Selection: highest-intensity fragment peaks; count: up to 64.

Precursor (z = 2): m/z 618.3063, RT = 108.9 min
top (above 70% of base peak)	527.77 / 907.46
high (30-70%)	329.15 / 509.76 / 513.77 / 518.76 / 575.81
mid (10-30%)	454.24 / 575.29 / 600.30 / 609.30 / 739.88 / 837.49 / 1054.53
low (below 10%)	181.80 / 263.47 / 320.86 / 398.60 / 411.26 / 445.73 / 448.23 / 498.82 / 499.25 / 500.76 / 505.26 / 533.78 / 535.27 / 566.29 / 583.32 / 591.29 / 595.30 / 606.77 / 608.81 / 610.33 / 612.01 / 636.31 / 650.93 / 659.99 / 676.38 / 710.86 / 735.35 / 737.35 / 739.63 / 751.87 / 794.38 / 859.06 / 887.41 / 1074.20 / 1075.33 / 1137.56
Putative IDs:
* GRFSSTTGLFY - 0.99
Modifications: none
Molecular formula: C57H82N14O17
Precursor mass error: -0.2 ppm
Bonds covered: 7 of 10
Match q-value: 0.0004
Species: Homo sapiens
Matched peaks: 907.46 b9, 527.77 b10^2+, 329.15 y2, 518.76 b10-18^2+, 609.30 precursor-18^2+, 1054.53 b10, 600.30 y5, 454.24 b9^2+, 445.73 b9-17^2+, 636.31 b6, 794.38 b8, 737.35 b7, 499.25 y4, 448.23 b4, 535.27 b5

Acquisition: Species of origin: Homo sapiens. Sample conditions: material: peripheral blood mononuclear cells; clinical group: acute myeloid leukemia; extract: HLA-bound peptides (immunoprecipitation). Measurement was carried out with no protease digestion. Fragmentation = CID.